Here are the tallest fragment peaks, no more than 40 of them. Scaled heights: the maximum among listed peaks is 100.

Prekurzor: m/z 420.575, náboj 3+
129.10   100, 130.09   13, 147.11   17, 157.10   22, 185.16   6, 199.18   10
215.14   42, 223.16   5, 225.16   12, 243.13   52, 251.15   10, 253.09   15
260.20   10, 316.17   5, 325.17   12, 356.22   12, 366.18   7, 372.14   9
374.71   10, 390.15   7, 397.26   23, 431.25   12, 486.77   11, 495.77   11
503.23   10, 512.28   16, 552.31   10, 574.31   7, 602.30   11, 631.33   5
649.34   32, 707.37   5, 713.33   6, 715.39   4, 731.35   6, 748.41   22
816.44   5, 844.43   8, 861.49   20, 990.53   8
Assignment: (+43.01)-ILELVHDHLK
Match probability: 0.99
Modified residues: carbamylation on the N-terminus | Molecular formula: C57H94N16O16 | Backbone bonds with an ion: 9 of 9 | Source protein: Signal transducer and activator of transcription 2 (STAT2, P52630) | Position in protein: 560-569 | Species: Homo sapiens | Measured neutral mass: 1258.703 Da
Matched peaks: 129.10 a1, 130.09 y1-NH3, 147.11 y1, 157.10 b1, 215.14 internal LE-CO, 223.16 internal HL-CO, 243.13 internal LE, 251.15 internal HL, 253.09 internal HD, 260.20 y2, 316.17 y5-H2O²⁺, 325.17 y5²⁺, 356.22 internal LEL, 366.18 internal DHL, 374.71 y6²⁺, 390.15 internal HDH, 397.26 y3, 431.25 y7²⁺, 486.77 y8-H2O²⁺, 495.77 y8²⁺, 503.23 internal HDHL, 512.28 y4, 552.31 y9²⁺, 631.33 y5-H2O, 649.34 y5, 748.41 y6, 861.49 y7, 990.53 y8

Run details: Organism of origin: Homo sapiens. The sample: clinical group: histologically normal; time: adult; material: monocytes; extract: basic reversed-phase peptide fractionation; method: basic reversed-phase fractionation, LTQ Orbitrap Elite; fraction: 02. The proteins underwent trypsin digestion. Which fragmentation method? HCD.